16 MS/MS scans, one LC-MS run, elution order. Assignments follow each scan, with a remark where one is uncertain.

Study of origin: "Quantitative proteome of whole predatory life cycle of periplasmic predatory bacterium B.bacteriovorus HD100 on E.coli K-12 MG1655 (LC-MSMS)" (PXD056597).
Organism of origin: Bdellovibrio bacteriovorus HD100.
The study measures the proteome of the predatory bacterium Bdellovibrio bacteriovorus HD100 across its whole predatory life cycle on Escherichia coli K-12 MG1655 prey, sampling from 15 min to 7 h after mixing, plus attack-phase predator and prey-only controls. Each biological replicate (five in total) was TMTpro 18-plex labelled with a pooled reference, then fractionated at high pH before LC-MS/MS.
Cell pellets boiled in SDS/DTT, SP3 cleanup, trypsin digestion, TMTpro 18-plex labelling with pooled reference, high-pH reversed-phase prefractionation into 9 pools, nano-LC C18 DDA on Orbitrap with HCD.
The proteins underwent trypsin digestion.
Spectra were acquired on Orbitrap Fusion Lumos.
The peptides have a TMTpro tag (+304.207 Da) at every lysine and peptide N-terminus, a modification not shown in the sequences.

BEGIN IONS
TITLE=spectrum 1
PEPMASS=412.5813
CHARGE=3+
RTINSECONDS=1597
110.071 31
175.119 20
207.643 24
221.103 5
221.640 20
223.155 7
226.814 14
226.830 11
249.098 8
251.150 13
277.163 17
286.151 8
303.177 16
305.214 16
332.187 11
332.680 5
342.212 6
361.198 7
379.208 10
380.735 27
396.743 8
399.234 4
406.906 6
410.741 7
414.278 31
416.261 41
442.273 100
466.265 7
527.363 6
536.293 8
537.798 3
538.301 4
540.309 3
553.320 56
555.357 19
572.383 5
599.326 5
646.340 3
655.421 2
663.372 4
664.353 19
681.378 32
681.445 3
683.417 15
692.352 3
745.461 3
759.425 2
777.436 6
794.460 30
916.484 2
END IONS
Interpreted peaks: y1 = 175.119; y2 = 303.177; y3 = 416.261; y4 = 553.320; y4^2+ = 277.163; y5 = 681.378; y6 = 794.460; b1 = 442.273; b1^2+ = 221.640; b2 = 555.357; b3 = 683.417; b3^2+ = 342.212; b4^2+ = 410.741; y2-NH3 = 286.151; y3-NH3 = 399.234; y4-NH3 = 536.293; y5-NH3 = 664.353; y5-NH3^2+ = 332.680; y6-NH3 = 777.436; a1 = 414.278; a2 = 527.363; a3 = 655.421; p-NH3^3+ = 406.906; internal-HL-CO = 223.155; internal-HL = 251.150; internal-LQH = 379.208; imm(H) = 110.071; whole tag = 305.214
Possible sequences: {"HLQHLQR": 0.99}
Monoisotopic mass: 1234.7219 Da; Matched intensity: 77%; Bond coverage: 6 of 6

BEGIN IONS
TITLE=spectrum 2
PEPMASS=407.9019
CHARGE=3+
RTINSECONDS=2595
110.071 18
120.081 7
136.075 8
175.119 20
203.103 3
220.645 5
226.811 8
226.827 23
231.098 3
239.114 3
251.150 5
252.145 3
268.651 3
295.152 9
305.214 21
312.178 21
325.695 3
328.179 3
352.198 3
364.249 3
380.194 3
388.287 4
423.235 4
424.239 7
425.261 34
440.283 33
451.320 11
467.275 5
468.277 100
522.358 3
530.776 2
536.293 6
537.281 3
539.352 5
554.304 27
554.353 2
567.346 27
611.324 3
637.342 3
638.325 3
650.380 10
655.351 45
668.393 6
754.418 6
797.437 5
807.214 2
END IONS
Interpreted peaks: y1 = 175.119; y2 = 312.178; y3 = 425.261; y4 = 554.304; y5 = 655.351; y5^2+ = 328.179; y6 = 754.418; y6^3+ = 252.145; b1 = 468.277; b2 = 567.346; b3 = 668.393; b4 = 797.437; y2-NH3 = 295.152; y4-H2O = 536.293; y4-NH3 = 537.281; y4-H2O^2+ = 268.651; y5-H2O = 637.342; y5-NH3 = 638.325; b3-H2O = 650.380; a1 = 440.283; a2 = 539.352; internal-TE-CO = 203.103; internal-TE = 231.098; internal-LH = 251.150; internal-ELH = 380.194; imm(H) = 110.071; imm(Y) = 136.075; whole tag = 305.214
Possible sequences: {"YVTELHR": 0.99}
Monoisotopic mass: 1220.6838 Da; Matched intensity: 82%; Bond coverage: 6 of 6

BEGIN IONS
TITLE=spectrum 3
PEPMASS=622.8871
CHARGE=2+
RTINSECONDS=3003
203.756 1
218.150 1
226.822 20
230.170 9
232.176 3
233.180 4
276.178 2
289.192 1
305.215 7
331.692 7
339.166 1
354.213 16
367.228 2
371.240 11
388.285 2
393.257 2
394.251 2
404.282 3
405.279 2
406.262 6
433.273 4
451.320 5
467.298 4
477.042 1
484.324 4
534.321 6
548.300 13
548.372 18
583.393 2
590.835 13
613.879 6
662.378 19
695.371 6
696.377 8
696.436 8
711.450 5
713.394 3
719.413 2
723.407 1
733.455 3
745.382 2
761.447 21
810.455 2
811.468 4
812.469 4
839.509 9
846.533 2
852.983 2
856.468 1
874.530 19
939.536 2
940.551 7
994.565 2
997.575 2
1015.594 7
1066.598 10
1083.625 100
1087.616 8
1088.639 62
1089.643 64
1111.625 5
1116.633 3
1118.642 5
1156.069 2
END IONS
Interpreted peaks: y3 = 371.240; y4 = 484.324; y5 = 583.393; y6 = 711.450; y7 = 839.509; b1 = 406.262; b2 = 534.321; b3 = 662.378; b4 = 761.447; b5 = 874.530; y3-NH3 = 354.213; y4-NH3 = 467.298; a4 = 733.455; a5 = 846.533; p-H2O^2+ = 613.879; whole tag = 305.215
Possible sequences: {"TQQVLPVR": 0.99}
Monoisotopic mass: 1243.7573 Da; Matched intensity: 24%; Bond coverage: 5 of 7

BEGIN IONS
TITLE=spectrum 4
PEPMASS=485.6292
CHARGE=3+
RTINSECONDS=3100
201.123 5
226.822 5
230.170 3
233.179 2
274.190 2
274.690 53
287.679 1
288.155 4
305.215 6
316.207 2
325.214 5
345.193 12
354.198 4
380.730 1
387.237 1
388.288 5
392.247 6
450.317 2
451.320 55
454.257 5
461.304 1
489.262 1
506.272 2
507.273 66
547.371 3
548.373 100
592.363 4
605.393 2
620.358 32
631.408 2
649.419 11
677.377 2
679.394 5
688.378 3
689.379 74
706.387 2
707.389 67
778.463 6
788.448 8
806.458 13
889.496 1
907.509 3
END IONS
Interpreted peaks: y1 = 451.320; y2 = 548.373; y2^2+ = 274.690; y3 = 649.419; y3^2+ = 325.214; b1 = 392.247; b2 = 507.273; b3 = 620.358; b4 = 707.389; b5 = 806.458; b6 = 907.509; y3-H2O = 631.408; y3-H2O^2+ = 316.207; b2-H2O = 489.262; b4-H2O = 689.379; b5-H2O = 788.448; b6-H2O = 889.496; a3 = 592.363; a4 = 679.394; a5 = 778.463; internal-IS = 201.123; internal-SVT = 288.155; whole tag = 305.215
Possible sequences: {"SDISVTPK": 0.99}
Monoisotopic mass: 1453.8637 Da; Matched intensity: 90%; Bond coverage: 7 of 7

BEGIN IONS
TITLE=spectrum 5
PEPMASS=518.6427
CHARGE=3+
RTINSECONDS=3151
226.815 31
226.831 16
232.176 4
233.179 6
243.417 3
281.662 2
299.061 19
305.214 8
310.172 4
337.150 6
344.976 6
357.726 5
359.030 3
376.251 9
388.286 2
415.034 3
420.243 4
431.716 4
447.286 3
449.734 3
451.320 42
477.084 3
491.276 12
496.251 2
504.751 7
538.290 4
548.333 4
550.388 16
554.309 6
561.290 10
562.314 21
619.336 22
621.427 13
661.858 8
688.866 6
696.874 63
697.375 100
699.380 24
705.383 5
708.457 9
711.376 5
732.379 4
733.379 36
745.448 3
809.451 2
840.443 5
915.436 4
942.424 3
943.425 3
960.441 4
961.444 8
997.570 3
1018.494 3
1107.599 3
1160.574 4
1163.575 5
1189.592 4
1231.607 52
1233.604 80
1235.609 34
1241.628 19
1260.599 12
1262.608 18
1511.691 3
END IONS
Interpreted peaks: y1 = 451.320; y2 = 550.388; y3 = 621.427; y4 = 708.457; b1 = 420.243; b2 = 491.276; b3 = 562.314; b4 = 619.336; b5 = 733.379; a5 = 705.383; whole tag = 305.214
Possible sequences: {"DAAGNLSAVK": 0.99}
Monoisotopic mass: 1552.9070 Da; Matched intensity: 23%; Bond coverage: 9 of 9

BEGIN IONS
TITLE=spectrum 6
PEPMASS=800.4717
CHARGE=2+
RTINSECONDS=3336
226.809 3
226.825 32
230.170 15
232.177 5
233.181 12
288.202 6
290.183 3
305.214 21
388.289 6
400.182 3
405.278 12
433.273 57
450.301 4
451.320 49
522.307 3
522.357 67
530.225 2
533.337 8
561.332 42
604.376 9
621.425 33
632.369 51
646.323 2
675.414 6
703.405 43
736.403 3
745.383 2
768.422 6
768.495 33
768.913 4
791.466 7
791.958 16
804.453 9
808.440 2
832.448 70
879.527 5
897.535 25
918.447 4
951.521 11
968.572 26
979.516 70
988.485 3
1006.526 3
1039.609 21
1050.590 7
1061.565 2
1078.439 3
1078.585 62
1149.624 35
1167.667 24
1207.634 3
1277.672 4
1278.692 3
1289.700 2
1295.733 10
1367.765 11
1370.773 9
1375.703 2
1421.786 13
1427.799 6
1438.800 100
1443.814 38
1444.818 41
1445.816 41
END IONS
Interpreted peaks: y1 = 451.320; y2 = 522.357; y3 = 621.425; y4 = 768.495; y5 = 897.535; y6 = 968.572; y7 = 1039.609; y8 = 1167.667; b1 = 433.273; b2 = 561.332; b3 = 632.369; b4 = 703.405; b5 = 832.448; b6 = 979.516; b7 = 1078.585; b8 = 1149.624; y5-H2O = 879.527; b7-NH3 = 1061.565; a1 = 405.278; a2 = 533.337; a3 = 604.376; a4 = 675.414; a5 = 804.453; a6 = 951.521; a7 = 1050.590; p-H2O^2+ = 791.466; p-NH3^2+ = 791.958; internal-QAAE = 400.182; whole tag = 305.214
Possible sequences: {"QQAAEFVAK": 0.99}
Monoisotopic mass: 1598.9277 Da; Matched intensity: 67%; Bond coverage: 8 of 8

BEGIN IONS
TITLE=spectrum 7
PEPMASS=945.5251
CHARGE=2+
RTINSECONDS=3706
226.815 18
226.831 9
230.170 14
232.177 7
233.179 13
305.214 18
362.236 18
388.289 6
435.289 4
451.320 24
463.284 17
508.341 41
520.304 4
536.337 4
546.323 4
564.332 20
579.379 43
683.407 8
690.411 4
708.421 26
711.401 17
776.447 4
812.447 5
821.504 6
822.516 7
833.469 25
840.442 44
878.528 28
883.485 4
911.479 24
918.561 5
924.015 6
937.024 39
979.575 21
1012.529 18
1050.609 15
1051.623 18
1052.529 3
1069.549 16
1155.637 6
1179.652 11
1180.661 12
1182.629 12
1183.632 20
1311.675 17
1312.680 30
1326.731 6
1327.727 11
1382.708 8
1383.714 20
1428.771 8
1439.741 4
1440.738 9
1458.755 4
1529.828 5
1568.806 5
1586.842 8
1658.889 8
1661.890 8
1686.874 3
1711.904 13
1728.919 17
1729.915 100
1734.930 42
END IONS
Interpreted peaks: y1 = 451.320; y2 = 508.341; y3 = 579.379; y4 = 708.421; y5 = 821.504; y6 = 878.528; y7 = 979.575; y8 = 1050.609; y9 = 1179.652; y10 = 1326.731; b1 = 362.236; b2 = 463.284; b3 = 564.332; b4 = 711.401; b5 = 840.442; b6 = 911.479; b7 = 1012.529; b8 = 1069.549; b9 = 1182.629; b10 = 1311.675; b11 = 1382.708; b12 = 1439.741; y4-H2O = 690.411; b3-H2O = 546.323; a2 = 435.289; a3 = 536.337; a4 = 683.407; a5 = 812.447; a6 = 883.485; whole tag = 305.214; y9 isotope = 1180.661
Possible sequences: {"GTTFEATGLEAGK": 0.99}
Monoisotopic mass: 1889.0391 Da; Matched intensity: 50%; Bond coverage: 12 of 12

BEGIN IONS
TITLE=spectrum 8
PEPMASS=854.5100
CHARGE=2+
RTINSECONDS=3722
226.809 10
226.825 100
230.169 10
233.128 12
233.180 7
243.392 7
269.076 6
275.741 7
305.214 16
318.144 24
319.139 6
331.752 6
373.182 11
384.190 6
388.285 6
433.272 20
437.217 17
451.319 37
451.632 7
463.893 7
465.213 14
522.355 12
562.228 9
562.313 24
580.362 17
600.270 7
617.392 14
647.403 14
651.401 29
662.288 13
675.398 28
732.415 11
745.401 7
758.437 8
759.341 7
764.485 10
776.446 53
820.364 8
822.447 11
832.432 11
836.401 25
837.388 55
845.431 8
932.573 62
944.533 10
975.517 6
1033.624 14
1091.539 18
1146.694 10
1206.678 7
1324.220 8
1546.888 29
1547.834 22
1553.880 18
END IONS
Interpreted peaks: y1 = 451.319; y2 = 580.362; y3 = 651.401; y4 = 764.485; y6 = 932.573; y7 = 1033.624; y8 = 1146.694; b1 = 433.272; b2 = 562.313; b3 = 675.398; b4 = 776.446; b6 = 944.533; b4-H2O = 758.437; a3 = 647.403; whole tag = 305.214
Possible sequences: {"QELTPALAEK": 0.99}
Monoisotopic mass: 1707.0064 Da; Matched intensity: 38%; Bond coverage: 8 of 9

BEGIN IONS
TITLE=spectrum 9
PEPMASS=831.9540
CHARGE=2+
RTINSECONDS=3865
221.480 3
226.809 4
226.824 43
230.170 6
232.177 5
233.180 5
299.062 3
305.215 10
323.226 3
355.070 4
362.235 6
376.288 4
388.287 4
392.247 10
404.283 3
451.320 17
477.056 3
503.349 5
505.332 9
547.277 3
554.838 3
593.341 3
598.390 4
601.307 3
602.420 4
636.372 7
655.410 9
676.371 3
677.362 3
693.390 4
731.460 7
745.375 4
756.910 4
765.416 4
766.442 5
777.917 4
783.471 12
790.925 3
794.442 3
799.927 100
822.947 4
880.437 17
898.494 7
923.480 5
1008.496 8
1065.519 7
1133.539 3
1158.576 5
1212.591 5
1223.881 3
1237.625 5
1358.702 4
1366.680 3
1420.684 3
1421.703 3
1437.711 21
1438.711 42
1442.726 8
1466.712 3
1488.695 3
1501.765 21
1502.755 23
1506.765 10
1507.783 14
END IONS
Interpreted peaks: y1 = 451.320; y2 = 598.390; y3 = 655.410; y4 = 783.471; y5 = 898.494; y7 = 1158.576; b1 = 392.247; b2 = 505.332; b3 = 636.372; b4 = 765.416; b5 = 880.437; b6 = 1008.496; b7 = 1065.519; b8 = 1212.591; y4-NH3 = 766.442; p-H2O^2+ = 822.947; whole tag = 305.215
Possible sequences: {"SLMEDQGFK": 0.99}
Monoisotopic mass: 1661.8944 Da; Matched intensity: 25%; Bond coverage: 8 of 8

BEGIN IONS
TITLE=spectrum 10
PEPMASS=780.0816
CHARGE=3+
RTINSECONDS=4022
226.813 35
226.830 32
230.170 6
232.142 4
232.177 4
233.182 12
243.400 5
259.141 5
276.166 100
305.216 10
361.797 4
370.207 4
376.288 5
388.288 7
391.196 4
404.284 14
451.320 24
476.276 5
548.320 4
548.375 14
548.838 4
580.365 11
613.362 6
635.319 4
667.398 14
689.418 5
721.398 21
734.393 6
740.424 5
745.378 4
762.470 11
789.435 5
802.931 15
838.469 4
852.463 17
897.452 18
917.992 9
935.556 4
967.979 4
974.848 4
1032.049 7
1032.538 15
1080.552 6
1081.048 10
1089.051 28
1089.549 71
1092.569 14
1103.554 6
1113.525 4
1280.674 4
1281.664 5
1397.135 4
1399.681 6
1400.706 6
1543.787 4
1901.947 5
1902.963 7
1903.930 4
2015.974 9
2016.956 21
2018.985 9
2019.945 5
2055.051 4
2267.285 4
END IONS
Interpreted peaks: y2 = 276.166; y3 = 391.196; y5 = 635.319; y6 = 734.393; y7 = 897.452; y9 = 1113.525; y13^2+ = 967.979; b1 = 404.284; b4^2+ = 548.838; b5^2+ = 613.362; b7^2+ = 721.398; b8^2+ = 802.931; b9^2+ = 852.463; b10^2+ = 917.992; b12^2+ = 1032.049; y2-NH3 = 259.141; a1 = 376.288; whole tag = 305.216
Possible sequences: {"VMKEETDYVMIDTR": 0.99}
Monoisotopic mass: 2337.2206 Da; Matched intensity: 35%; Bond coverage: 9 of 13

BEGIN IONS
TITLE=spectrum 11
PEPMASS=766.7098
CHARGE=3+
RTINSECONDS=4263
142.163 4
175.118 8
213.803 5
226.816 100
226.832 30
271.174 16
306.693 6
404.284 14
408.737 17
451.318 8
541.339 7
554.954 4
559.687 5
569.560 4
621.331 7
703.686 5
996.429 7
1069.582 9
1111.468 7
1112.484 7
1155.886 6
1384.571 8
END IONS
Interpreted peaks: y1 = 175.118; y5 = 621.331; y8 = 996.429; y9 = 1111.468; b1 = 404.284; b2 = 541.339; b2^2+ = 271.174; b3^2+ = 306.693; b5^2+ = 408.737
Possible sequences: {"VHAFGVGSQDMEDIGFER": 0.90}
Monoisotopic mass: 2297.1071 Da; Matched intensity: 31%; Bond coverage: 8 of 17

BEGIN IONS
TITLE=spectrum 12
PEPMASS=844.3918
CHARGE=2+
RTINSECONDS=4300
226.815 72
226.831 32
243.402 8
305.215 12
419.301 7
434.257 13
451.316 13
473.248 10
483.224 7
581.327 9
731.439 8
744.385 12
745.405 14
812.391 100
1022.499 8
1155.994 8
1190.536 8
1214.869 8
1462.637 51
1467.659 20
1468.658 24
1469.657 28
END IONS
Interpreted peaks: b1 = 434.257; b2 = 581.327; b3 = 744.385; b5 = 1022.499; y4-CH4SO = 473.248; y9-CH4SO = 1190.536; p-CH4SO^2+ = 812.391; whole tag = 305.215
Possible sequences: {"EFYFMEM[Oxidation]NTR": 0.80, "EFYFM[Oxidation]EMNTR": 0.10}
Too few site-determining ions to place the modification firmly.

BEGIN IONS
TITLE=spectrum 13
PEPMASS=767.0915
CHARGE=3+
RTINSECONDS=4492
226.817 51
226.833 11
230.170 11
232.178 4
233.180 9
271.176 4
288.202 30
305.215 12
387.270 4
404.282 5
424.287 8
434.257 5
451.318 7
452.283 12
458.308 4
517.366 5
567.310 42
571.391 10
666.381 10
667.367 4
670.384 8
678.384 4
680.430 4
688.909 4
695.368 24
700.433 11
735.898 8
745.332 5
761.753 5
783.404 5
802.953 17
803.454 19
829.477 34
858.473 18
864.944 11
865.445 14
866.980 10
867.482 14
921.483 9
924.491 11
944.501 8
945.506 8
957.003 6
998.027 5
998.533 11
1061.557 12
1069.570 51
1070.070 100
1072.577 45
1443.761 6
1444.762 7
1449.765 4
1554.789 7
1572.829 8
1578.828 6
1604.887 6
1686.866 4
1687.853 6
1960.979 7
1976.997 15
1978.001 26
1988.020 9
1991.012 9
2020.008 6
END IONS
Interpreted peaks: y2 = 288.202; y3 = 387.270; y4 = 458.308; y5 = 571.391; y6 = 700.433; y7 = 829.477; y8 = 944.501; y9^2+ = 688.909; y11 = 1604.887; y11^2+ = 802.953; y12^2+ = 866.980; y13^2+ = 924.491; b1 = 452.283; b2 = 567.310; b3 = 695.368; b6^2+ = 678.384; b7^2+ = 735.898; b9^2+ = 864.944; b10^2+ = 921.483; b11^2+ = 957.003; y2-NH3 = 271.176; y12-NH3^2+ = 858.473; b12-NH3^2+ = 998.027; a1 = 424.287; a3 = 667.367; whole tag = 305.215; y11^2+ isotope = 803.454; b9^2+ isotope = 865.445; y12^2+ isotope = 867.482; y8 isotope = 945.506; b12-NH3^2+ isotope = 998.533
Possible sequences: {"FDQPMKDEELAVLR": 0.99}
Monoisotopic mass: 2298.2539 Da; Matched intensity: 45%; Bond coverage: 11 of 13

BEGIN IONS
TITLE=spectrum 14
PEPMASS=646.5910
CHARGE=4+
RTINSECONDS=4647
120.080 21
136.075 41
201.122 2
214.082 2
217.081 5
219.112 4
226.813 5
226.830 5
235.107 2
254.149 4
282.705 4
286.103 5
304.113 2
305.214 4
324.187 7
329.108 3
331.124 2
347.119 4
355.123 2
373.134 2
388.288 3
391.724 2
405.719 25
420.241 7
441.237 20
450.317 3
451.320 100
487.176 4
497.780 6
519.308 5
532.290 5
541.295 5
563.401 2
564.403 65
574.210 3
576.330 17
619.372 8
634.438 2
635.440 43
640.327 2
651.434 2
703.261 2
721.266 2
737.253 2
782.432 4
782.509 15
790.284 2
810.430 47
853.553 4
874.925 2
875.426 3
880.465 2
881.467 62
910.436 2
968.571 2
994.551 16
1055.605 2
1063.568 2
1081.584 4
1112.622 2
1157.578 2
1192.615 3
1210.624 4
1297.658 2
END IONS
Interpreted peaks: y1 = 451.320; y2 = 564.403; y2^2+ = 282.705; y3 = 635.440; y4 = 782.509; y5 = 853.553; y6 = 968.571; y7 = 1055.605; y8 = 1112.622; b1 = 420.241; b2 = 519.308; b3 = 576.330; b5 = 810.430; b6 = 881.467; b7 = 994.551; b8 = 1081.584; b9 = 1210.624; b10 = 1297.658; b8-H2O = 1063.568; b9-H2O = 1192.615; a5 = 782.432; internal-LS = 201.122; internal-SE = 217.081; internal-AF = 219.112; internal-AY = 235.107; internal-SES-H2O = 286.103; internal-SES = 304.113; internal-GSDA = 331.124; internal-SGSD = 347.119; imm(F) = 120.080; imm(Y) = 136.075; whole tag = 305.214
Possible sequences: {"DVGAYALSESSSGSDAFALK": 0.99}
Monoisotopic mass: 2582.3361 Da; Matched intensity: 78%; Bond coverage: 17 of 19

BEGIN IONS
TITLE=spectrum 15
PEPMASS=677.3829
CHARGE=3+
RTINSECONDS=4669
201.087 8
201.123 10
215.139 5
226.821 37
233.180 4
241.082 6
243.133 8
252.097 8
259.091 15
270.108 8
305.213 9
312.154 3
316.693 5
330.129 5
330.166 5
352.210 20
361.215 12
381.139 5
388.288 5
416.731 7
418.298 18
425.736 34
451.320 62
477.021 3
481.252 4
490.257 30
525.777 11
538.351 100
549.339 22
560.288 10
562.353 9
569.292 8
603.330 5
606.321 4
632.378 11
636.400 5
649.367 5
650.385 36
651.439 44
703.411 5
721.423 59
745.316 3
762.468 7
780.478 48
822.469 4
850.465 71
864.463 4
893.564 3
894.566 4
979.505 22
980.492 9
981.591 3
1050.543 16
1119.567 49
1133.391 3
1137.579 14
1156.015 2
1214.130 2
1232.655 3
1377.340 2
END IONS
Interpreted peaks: y1 = 451.320; y2 = 538.351; y3 = 651.439; y4 = 780.478; y5 = 893.564; b1 = 418.298; b2 = 549.339; b3 = 650.385; b4 = 721.423; b5 = 850.465; b6 = 979.505; b7 = 1050.543; b8 = 1137.579; y4-H2O = 762.468; b3-H2O = 632.378; b4-H2O = 703.411; b8-H2O = 1119.567; b9-H2O = 1232.655; a5 = 822.469; internal-AE = 201.087; internal-SI = 201.123; internal-IE-CO = 215.139; internal-EE-H2O = 241.082; internal-IE = 243.133; internal-EE = 259.091; internal-SIE-H2O = 312.154; internal-AEE = 330.129; internal-SIE = 330.166; whole tag = 305.213
Possible sequences: {"IMTAEEASIELSK": 0.99}
Monoisotopic mass: 2029.1262 Da; Matched intensity: 71%; Bond coverage: 12 of 12

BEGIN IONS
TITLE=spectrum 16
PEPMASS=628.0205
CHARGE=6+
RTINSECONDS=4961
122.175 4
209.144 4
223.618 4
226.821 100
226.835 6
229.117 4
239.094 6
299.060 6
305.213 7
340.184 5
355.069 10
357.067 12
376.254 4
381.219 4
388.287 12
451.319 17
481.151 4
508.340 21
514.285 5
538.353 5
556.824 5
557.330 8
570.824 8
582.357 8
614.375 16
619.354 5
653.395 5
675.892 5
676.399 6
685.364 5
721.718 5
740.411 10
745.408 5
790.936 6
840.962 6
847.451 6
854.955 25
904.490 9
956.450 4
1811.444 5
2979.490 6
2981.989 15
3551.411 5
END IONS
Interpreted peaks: y1 = 451.319; y2 = 582.357; y3 = 653.395; b6^2+ = 514.285; b7^2+ = 570.824; b8^2+ = 619.354; b9^2+ = 675.892; b10^2+ = 740.411; whole tag = 305.213; b9^2+ isotope = 676.399
Possible sequences: {"VREHSNLPIEVEAGTVEDVKEAVAMK": 0.90}
Monoisotopic mass: 3762.0807 Da; Matched intensity: 18%; Bond coverage: 8 of 25